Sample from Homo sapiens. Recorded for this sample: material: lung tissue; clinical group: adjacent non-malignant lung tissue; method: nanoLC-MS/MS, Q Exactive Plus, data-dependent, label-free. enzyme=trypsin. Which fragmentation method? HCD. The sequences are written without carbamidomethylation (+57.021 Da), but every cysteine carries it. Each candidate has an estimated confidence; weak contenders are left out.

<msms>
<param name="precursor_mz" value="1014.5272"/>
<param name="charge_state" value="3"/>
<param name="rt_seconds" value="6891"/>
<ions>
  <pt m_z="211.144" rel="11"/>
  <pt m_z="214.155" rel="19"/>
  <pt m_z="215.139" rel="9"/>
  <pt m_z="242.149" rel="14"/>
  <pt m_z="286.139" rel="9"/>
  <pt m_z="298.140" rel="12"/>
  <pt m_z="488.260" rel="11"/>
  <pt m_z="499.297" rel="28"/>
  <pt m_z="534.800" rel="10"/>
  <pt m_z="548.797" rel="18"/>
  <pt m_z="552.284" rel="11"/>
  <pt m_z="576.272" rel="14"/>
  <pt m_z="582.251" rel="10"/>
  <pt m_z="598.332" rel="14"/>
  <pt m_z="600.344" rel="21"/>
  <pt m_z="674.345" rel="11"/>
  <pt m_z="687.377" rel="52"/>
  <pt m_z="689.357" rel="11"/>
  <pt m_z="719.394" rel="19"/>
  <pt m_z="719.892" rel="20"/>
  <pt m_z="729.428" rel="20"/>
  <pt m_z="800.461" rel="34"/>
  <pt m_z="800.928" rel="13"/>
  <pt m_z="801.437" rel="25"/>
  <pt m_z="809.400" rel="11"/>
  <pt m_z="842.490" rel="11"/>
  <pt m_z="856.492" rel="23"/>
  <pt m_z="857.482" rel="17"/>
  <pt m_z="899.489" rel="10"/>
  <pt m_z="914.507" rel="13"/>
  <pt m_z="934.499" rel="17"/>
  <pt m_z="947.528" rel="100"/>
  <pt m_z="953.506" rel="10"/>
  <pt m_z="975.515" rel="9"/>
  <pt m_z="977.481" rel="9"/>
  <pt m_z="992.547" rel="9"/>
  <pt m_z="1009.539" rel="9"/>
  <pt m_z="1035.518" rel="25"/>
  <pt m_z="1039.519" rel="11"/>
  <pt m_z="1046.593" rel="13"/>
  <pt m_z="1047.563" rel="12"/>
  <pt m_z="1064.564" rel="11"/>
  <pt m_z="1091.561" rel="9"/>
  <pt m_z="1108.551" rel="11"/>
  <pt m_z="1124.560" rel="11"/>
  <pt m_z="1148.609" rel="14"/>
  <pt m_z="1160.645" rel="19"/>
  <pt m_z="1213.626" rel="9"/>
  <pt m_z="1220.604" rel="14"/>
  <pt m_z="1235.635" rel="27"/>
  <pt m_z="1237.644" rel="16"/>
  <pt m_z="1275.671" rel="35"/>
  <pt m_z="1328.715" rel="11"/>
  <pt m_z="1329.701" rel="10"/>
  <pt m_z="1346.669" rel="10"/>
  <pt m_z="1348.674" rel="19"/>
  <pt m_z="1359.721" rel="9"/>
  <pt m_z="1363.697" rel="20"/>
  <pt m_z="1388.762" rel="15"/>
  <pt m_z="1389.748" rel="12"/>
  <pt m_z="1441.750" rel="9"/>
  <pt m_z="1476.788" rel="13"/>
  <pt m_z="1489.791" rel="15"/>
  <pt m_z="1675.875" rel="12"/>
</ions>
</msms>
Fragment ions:
y4: 499.297
y5 +T: 600.344
y6 +S: 687.377
y7 +L: 800.461
y8 +F: 947.528
y9 +V: 1046.593
y10 +N: 1160.645
y11 +D: 1275.671
y12 +L: 1388.762
y13 +T: 1489.791
y14 +W: 1675.875
y19++: 1091.561
b2 +QL: 242.149
b11: 1124.560
b12 +L: 1237.644
b6-NH3: 582.251
b10-H2O: 1035.518
b12-NH3: 1220.604
b13-NH3: 1348.674
b13-H2O++: 674.345
a2: 214.155
internal TL: 215.139
internal STP: 286.139
Match: QLNGDAFIGHALQWTLDNVFLSTPNLR with an M+1 precursor
Reliability: fairly confident, 90%
Mods: none
Elemental formula: C138H210N38O40
Monoisotopic mass: 3039.5567 Da
Matched intensity: 48%
Source protein: Collagen alpha-6(VI) chain (COL6A6, A6NMZ7)
Protein's organism: Homo sapiens
Neutral mass: 3040.560 Da (M+1 peak)
Order not shown by the fragments: Q1-L2, N3-I8, G9-A11, P24-R27